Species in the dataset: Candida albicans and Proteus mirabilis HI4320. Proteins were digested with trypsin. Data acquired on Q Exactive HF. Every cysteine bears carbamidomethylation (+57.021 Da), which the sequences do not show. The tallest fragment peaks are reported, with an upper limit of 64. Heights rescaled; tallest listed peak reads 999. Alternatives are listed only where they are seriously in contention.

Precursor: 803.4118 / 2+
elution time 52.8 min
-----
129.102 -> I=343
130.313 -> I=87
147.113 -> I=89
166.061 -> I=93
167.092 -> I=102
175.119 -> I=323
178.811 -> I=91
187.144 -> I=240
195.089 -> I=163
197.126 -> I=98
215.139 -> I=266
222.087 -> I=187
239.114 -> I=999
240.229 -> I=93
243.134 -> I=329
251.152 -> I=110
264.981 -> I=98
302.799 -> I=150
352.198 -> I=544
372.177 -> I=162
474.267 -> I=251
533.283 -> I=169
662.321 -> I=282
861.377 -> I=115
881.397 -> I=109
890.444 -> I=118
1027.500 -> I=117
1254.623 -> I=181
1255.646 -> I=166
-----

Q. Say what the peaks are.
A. {"175.119": "y1", "239.114": "b2", "251.152": "internal HI", "352.198": "b3", "533.283": "y4", "662.321": "y5", "890.444": "y7", "1027.500": "y8", "1254.623": "y10"}

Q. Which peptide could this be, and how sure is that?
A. THILNHLDEATWR (high, 99%)

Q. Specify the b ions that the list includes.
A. b2 and b3.